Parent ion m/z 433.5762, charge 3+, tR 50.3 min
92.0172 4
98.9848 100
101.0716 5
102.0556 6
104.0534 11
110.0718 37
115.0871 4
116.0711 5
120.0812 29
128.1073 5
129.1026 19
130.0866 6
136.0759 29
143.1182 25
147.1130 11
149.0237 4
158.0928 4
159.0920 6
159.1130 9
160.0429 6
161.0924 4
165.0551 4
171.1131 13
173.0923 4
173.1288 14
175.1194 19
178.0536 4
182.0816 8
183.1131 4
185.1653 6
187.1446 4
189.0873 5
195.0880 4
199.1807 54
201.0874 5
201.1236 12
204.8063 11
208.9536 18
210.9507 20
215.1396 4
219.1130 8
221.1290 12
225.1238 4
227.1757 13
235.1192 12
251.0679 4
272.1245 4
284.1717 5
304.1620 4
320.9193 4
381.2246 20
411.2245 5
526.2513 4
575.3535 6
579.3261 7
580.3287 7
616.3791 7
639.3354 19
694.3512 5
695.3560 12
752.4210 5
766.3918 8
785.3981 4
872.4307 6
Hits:
1. LLVTSSSMVPHK [85%]
Elemental formula: C57H99N15O17S; Precursor mass error: +0.3 ppm; Share of listed intensity explained: 26%; Bond coverage: 6 of 11; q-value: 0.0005; Specificity: one end was not made by the enzyme; Order not fixed by the main ion series: V3-T4, S6-V9
Ion assignments: 147.1130 -> y1, 284.1717 -> y2, 381.2246 -> y3, 785.3981 -> y7, 872.4307 -> y8, 227.1757 -> b2, 129.1026 -> y1-H2O, 130.0866 -> y1-NH3, 199.1807 -> a2, 104.0534 -> M immonium, 110.0718 -> H immonium

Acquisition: The proteins had been digested by trypsin. Acquired on Q Exactive.